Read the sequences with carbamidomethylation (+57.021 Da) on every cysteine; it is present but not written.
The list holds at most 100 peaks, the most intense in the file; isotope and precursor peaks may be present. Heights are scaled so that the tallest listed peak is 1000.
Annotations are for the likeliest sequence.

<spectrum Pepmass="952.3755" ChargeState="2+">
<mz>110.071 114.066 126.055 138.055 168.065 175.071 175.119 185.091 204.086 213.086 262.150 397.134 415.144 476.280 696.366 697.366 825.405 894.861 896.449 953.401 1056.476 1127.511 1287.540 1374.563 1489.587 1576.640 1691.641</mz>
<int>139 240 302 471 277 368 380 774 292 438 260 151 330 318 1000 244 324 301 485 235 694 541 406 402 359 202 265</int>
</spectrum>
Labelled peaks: 175.119 -> y_1 +R | 262.150 -> y_2 +S | 476.280 -> y_4 +TL | 696.366 -> y_6 +GY | 825.405 -> y_7 +E | 896.449 -> y_8 +A | 1056.476 -> y_9 +C | 1127.511 -> y_10 +A | 1287.540 -> y_11 +C | 1374.563 -> y_12 +S | 1489.587 -> y_13 +D | 1576.640 -> y_14 +S | 1691.641 -> y_15 +N[+0.9840] | 894.861 -> y_16++ +P | 213.086 -> b_2 +DP | 415.144 -> b_4 +N[+0.9840]S | 397.134 -> b_4-H2O | 185.091 -> a_2 | 697.366 -> y_6 iso1
Call: DPN[+0.9840]SDSCACAEGYTLSR (very strong, 98%)
Mods: deamidation on N3; Elemental formula: C74H114N22O33S2; Precursor error: +0.2 ppm; Explained intensity: 77%; Bond coverage: 14 of 16; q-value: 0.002; From protein: Pro-epidermal growth factor (Egf, A0A1W2Q6M4); Position in protein: 334-350; Organism: Rattus norvegicus; Precursor neutral mass: 1902.736 Da; Order taken from the database: G12-Y13, T14-L15

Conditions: Sampled organism(s): Rattus norvegicus. Experimental condition: method: nanoLC-MS/MS, data-dependent acquisition, label-free. Proteolysis was carried out with trypsin.